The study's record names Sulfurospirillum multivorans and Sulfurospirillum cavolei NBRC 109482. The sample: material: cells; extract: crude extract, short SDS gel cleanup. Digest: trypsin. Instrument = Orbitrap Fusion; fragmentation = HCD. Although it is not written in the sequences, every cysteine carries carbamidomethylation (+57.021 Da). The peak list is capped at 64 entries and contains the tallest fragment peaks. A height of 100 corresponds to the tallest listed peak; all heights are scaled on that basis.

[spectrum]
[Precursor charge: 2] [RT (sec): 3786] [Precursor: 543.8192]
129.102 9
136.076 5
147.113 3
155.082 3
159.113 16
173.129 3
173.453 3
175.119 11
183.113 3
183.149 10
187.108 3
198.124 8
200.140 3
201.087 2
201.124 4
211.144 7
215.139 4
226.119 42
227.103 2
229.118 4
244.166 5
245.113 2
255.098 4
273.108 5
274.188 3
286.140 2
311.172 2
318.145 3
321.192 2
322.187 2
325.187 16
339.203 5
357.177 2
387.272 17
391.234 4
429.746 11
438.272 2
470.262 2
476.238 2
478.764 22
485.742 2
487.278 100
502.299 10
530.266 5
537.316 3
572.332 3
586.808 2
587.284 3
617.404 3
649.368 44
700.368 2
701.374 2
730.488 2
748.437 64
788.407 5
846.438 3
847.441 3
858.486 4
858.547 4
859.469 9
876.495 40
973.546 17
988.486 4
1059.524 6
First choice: IPQVFDLVR 99%
PTMs: none; Formula: C51H83N13O13; Precursor mass error: +0.5 ppm; Bond coverage: 8 of 8; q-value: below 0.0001; Measured neutral mass: 1085.624 Da; Residues the ladder does not order: none
Peak identities: y8^2+ at 487.278 | y6 at 748.437 | y5 at 649.368 | internal PQ at 226.119 | y7 at 876.495 | y8-NH3^2+ at 478.764 | y3 at 387.272 | y8 at 973.546 | y5^2+ at 325.187 | y7-H2O^2+ at 429.746 | y1 at 175.119 | a2 at 183.149 | y4 at 502.299 | y7-NH3 at 859.469 | internal PQ-CO at 198.124 | b2 at 211.144 | b3 at 339.203 | internal DL-CO at 201.124 | y7-H2O at 858.486 | internal DL at 229.118 | internal PQVFD at 587.284 | y2 at 274.188 | b4 at 438.272 | b3-H2O at 321.192 | b6 at 700.368